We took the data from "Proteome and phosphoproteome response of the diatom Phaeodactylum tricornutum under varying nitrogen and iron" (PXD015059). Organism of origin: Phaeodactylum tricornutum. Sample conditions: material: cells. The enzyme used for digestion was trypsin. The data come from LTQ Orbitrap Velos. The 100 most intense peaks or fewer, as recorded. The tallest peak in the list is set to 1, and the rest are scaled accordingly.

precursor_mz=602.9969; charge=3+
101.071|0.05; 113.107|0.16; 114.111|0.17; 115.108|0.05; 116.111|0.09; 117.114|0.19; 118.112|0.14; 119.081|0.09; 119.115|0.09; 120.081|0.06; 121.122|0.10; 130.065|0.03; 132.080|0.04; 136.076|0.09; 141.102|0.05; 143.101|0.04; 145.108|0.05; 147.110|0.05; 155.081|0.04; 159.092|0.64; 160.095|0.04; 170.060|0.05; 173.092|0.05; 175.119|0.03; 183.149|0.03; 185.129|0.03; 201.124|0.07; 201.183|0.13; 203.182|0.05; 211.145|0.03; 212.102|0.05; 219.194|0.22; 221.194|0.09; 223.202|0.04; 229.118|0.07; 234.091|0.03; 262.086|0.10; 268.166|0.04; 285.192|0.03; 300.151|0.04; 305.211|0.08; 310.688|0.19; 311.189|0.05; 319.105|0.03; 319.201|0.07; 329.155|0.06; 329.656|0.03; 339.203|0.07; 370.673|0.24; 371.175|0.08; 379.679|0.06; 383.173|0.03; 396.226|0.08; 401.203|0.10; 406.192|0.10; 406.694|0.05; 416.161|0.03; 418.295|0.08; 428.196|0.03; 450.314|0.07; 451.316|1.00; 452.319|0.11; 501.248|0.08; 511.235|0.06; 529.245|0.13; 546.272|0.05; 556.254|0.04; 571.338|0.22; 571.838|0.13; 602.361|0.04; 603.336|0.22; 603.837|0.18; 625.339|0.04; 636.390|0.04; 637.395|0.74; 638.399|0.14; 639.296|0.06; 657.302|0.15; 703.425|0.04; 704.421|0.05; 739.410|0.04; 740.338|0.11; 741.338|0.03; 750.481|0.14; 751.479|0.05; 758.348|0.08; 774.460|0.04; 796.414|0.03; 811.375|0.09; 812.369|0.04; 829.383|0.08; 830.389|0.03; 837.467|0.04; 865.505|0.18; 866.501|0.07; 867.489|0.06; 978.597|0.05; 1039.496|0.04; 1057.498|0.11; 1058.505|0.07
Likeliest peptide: TC[Carbamidomethyl]GPLQTALDLWK[iTRAQ8plex]
Match confidence: almost certain, 99%
Competing matches: -
Modifications: carbamidomethylation on C2 and an iTRAQ 8-plex tag on K13
Chemical formula: C74[13C]7H131N20[15N]O23S
Calculated monoisotopic mass: 1805.9653 Da
Share of listed intensity explained: 66%
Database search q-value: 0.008
Protein: Ribulose bisphosphate carboxylase large chain (rbcL, Q9TK52)
Position in protein: 456-468
Taxon: Phaeodactylum tricornutum
Measured neutral mass: 1805.969 Da
Residues whose order the peaks leave open: T1-C2
Interpreted peaks: 451.32 = y1 | 637.40 = y2 | 319.20 = y2 2+ | 750.48 = y3 | 865.51 = y4 | 978.60 = y5 | 262.09 = b2 | 319.11 = b3 | 416.16 = b4 | 529.25 = b5 | 657.30 = b6 | 758.35 = b7 | 829.38 = b8 | 1057.50 = b10 | 310.69 = y2-NH3 2+ | 511.24 = b5-H2O | 639.30 = b6-H2O | 740.34 = b7-H2O | 811.38 = b8-H2O | 1039.50 = b10-H2O | 234.09 = a2 | 501.25 = a5 | 155.08 = internal GP | 173.09 = internal TA | 183.15 = internal PL-CO | 185.13 = internal AL | 201.12 = internal LD-CO | 211.15 = internal PL | 229.12 = internal LD | 268.17 = internal GPL | 339.20 = internal PLQ | 396.23 = internal GPLQ | 401.20 = internal TALD | 428.20 = internal C[Carbamidomethyl]GPL | 101.07 = imm. Q | 159.09 = imm. W | 305.21 = whole tag | 113.11 = reporter ion | 114.11 = reporter ion | 115.11 = reporter ion | 116.11 = reporter ion | 117.11 = reporter ion | 118.11 = reporter ion | 119.12 = reporter ion | 121.12 = reporter ion | 160.10 = imm. W M+1 | 311.19 = y2-NH3 2+ M+1 | 452.32 = y1 M+1 | 638.40 = y2 M+1 | 741.34 = b7-H2O M+1 | 751.48 = y3 M+1 | 830.39 = b8 M+1 | 866.50 = y4 M+1 | 1058.51 = b10 M+1